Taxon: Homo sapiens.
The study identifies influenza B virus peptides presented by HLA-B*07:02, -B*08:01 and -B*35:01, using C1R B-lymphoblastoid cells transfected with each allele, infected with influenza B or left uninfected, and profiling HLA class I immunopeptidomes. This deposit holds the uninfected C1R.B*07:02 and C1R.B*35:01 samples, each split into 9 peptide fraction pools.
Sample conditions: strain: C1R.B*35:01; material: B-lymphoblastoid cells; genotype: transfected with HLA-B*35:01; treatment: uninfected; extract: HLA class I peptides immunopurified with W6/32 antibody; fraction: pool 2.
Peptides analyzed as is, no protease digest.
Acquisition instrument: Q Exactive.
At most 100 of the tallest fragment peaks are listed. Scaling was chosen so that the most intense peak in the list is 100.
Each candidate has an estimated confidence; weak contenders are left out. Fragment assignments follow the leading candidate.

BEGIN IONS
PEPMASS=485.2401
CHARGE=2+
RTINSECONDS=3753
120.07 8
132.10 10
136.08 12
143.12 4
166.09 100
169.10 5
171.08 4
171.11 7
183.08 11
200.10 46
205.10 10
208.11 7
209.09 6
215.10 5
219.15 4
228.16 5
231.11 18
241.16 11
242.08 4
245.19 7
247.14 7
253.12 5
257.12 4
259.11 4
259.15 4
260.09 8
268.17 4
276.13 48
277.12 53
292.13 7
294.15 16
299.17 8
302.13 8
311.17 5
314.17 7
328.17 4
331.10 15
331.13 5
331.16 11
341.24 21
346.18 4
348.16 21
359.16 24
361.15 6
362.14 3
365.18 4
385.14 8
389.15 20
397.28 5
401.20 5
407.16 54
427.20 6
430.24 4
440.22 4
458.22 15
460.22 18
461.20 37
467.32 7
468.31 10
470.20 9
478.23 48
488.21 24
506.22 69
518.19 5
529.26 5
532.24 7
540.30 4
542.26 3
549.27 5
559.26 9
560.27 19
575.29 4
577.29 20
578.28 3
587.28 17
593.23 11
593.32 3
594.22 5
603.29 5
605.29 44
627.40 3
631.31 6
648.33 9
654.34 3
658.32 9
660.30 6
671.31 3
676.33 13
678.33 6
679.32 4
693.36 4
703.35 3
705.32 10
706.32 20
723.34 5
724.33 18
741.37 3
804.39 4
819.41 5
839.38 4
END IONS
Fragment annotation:
  166.09 y1 +F
  294.15 y2 +Q
  365.18 y3 +A
  205.10 b2 +FG
  292.13 b3 +S
  407.16 b4 +D
  506.22 b5 +V
  605.29 b6 +V
  676.33 b7 +A
  804.39 b8 +Q
  276.13 y2-18
  277.12 y2-17
  348.16 y3-17
  389.15 b4-18
  488.21 b5-18
  587.28 b6-18
  658.32 b7-18
  478.23 a5
  648.33 a7
  242.08 internal-GSD-18
  260.09 internal-GSD
  299.17 internal-VAQ
  302.13 internal-SDV
  314.17 internal-DVV
  359.16 internal-GSDV
  401.20 internal-SDVV
First choice: FGSDVVAQF
ID confidence: 99%
Other contenders: none in contention
Modifications: none | Precursor mass error: +5.5 ppm | Backbone bonds with an ion: 7 of 8 | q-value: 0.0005 | From protein: Serine/threonine-protein phosphatase 4 catalytic subunit (PPP4C, P60510) | Residues: 217-225 | Residues the ladder does not order: F1-G2